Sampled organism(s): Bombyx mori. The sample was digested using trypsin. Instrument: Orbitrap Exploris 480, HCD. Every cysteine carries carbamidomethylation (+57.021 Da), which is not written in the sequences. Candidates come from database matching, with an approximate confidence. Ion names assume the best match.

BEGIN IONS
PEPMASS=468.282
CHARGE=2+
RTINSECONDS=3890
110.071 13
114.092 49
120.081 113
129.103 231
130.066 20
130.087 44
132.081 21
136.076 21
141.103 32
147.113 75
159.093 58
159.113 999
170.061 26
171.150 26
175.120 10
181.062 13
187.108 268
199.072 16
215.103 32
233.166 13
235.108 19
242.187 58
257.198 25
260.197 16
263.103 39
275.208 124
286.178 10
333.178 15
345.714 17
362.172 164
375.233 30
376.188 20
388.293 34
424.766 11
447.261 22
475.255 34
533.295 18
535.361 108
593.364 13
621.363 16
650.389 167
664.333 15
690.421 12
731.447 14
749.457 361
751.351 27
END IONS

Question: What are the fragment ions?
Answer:
y1: 147.113
y2: 275.208
y3: 388.293
y4: 535.361
y5: 650.389
y6: 749.457
y6^2: 375.233
y7^2: 424.766
b2: 187.108
b3: 286.178
y1-H2O: 129.103
y1-NH3: 130.087
y2-H2O: 257.198
y6-H2O: 731.447
a2: 159.113
VD internal: 215.103
DF-CO internal: 235.108
LK internal: 242.187
DF internal: 263.103
VDF internal: 362.172
DFL internal: 376.188
VDFL internal: 475.255
Imm-F: 120.081

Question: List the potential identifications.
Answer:
* SVVDFLKK - 99%

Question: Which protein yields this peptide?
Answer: chitinase (chiB4, Q8WR52), residues 130 to 137 (not unique: other genes encoding it, 3).

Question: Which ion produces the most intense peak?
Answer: The peak at m/z 159.113 comes from a2, that is, the first 2 residues (SV), charge 1+, minus CO.

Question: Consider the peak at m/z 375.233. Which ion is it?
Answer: m/z 375.233 is labelled y6^2, which refers to the last 6 residues (VDFLKK), charge 2+.